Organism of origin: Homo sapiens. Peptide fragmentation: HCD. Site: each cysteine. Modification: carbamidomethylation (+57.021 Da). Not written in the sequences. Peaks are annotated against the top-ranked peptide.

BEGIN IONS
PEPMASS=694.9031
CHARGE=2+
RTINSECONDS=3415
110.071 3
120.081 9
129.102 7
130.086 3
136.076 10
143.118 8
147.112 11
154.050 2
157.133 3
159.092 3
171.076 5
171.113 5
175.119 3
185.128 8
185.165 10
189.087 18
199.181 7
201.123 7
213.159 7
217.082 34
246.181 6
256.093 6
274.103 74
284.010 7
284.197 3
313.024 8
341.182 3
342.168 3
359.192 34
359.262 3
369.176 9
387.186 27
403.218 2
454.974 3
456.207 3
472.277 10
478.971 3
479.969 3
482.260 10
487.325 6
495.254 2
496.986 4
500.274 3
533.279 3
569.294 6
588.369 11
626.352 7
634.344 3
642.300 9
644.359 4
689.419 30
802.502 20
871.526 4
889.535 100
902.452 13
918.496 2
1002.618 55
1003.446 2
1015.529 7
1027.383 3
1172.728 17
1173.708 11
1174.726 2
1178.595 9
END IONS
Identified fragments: 147.112 -> y1, 246.181 -> y2, 359.262 -> y3, 487.325 -> y4, 588.369 -> y5, 689.419 -> y6, 802.502 -> y7, 889.535 -> y8, 1002.618 -> y9, 1172.728 -> y11, 217.082 -> b2, 274.103 -> b3, 387.186 -> b4, 500.274 -> b5, 129.102 -> y1-H2O, 130.086 -> y1-NH3, 871.526 -> y8-H2O, 256.093 -> b3-H2O, 369.176 -> b4-H2O, 482.260 -> b5-H2O, 569.294 -> b6-H2O, 189.087 -> a2, 359.192 -> a4, 472.277 -> a5, 143.118 -> int GL-CO, 171.113 -> int GL, 185.165 -> int LV-CO, 201.123 -> int LS, 213.159 -> int LV, 284.197 -> int GLL, 403.218 -> int SLTT
Top candidate: SEGLLSLTTQLVK, almost certain, 99%
Mods: none; Chemical formula: C61H109N15O21; Error: -0.4 ppm; Explained intensity: 77%; Cleavages seen: 11 of 12; Species: Homo sapiens; Measured neutral mass: 1387.792 Da